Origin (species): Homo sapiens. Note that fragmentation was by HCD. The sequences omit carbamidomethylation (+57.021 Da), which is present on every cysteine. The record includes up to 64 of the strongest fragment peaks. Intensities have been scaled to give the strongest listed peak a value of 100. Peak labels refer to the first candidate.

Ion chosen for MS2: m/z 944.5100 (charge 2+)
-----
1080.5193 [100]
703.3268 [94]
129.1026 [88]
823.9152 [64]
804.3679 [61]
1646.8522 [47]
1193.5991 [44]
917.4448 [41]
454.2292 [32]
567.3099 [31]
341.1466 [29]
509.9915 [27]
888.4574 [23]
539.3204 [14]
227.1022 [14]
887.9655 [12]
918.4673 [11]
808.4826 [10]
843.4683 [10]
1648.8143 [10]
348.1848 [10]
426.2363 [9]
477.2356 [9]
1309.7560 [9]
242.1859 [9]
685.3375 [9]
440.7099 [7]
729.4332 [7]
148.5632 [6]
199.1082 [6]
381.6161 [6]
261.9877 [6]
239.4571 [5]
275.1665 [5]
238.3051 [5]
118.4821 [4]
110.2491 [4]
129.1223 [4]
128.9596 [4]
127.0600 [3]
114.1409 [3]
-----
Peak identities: 348.1848 y3, 477.2356 y4, 703.3268 y6, 804.3679 y7, 917.4448 y8, 1080.5193 y9, 1193.5991 y10, 1646.8522 y14, 823.9152 y14++, 887.9655 y15++, 242.1859 b2, 808.4826 b7, 129.1026 y1-H2O, 199.1082 int. TP, 227.1022 int. PE, 341.1466 int. PEN, 454.2292 int. PENL, 567.3099 int. PENLL
Peptide matches:
1) LKPENLLYLTPEENSK (prob. 99%)
PTMs: none
Calculated mass: 1886.9989 Da
Error: +3.4 ppm
Matched intensity: 78%
Cleavages seen: 9 of 15
Protein match: Calcium/calmodulin-dependent protein kinase type 1G (CAMK1G, Q96NX5)
Taxon: Homo sapiens
Precursor neutral mass: 1887.005 Da